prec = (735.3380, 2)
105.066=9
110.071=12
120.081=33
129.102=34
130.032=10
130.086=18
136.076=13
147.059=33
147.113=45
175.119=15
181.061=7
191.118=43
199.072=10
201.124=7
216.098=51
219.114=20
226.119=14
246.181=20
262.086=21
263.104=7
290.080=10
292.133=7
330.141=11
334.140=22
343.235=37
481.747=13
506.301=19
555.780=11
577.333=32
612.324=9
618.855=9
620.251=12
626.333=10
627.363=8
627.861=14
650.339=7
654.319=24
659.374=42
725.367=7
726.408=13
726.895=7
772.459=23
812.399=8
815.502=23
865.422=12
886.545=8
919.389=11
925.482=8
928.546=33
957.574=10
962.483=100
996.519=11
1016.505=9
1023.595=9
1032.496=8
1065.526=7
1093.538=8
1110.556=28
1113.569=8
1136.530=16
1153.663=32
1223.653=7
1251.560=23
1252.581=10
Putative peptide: AFDC(pam)PETEYPVK
Confidence in the match: 99%
Modifications: propionamide on C4 | Calculated monoisotopic mass: 1468.6544 Da | Share of listed intensity explained: 41% | Bond coverage: 8 of 11 | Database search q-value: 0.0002 | Taxon: Homo sapiens | Precursor neutral mass: 1468.661 Da
Fragment matches:
105.066=9 (?)
110.071=12 (?)
120.081=33 (imm(F))
129.102=34 (y1-H2O)
130.032=10 (?)
130.086=18 (y1-NH3)
136.076=13 (imm(Y))
147.059=33 (?)
147.113=45 (y1)
175.119=15 (?)
181.061=7 (?)
191.118=43 (a2)
199.072=10 (?)
201.124=7 (?)
216.098=51 (?)
219.114=20 (b2)
226.119=14 (?)
246.181=20 (y2)
262.086=21 (?)
263.104=7 (?)
290.080=10 (?)
292.133=7 (?)
330.141=11 (?)
334.140=22 (b3)
343.235=37 (y3)
481.747=13 (y8 2+)
506.301=19 (y4)
555.780=11 (?)
577.333=32 (?)
612.324=9 (?)
618.855=9 (?)
620.251=12 (?)
626.333=10 (?)
627.363=8 (?)
627.861=14 (?)
650.339=7 (?)
654.319=24 (?)
659.374=42 (?)
725.367=7 (?)
726.408=13 (?)
726.895=7 (?)
772.459=23 (?)
812.399=8 (?)
815.502=23 (?)
865.422=12 (y7)
886.545=8 (?)
919.389=11 (?)
925.482=8 (?)
928.546=33 (?)
957.574=10 (?)
962.483=100 (y8)
996.519=11 (?)
1016.505=9 (?)
1023.595=9 (?)
1032.496=8 (?)
1065.526=7 (?)
1093.538=8 (?)
1110.556=28 (?)
1113.569=8 (?)
1136.530=16 (y9)
1153.663=32 (?)
1223.653=7 (?)
1251.560=23 (y10)
1252.581=10 (?)

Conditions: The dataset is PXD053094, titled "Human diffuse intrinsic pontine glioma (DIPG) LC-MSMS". The sample under study is from Homo sapiens. Sample details: material: anti-Flag immunoprecipitate from whole-cell lysate; extract: Flag affinity pull-down, SDS-PAGE gel bands. The sample was digested using trypsin. Peptides were fragmented with HCD and the spectra were recorded on Q Exactive HF.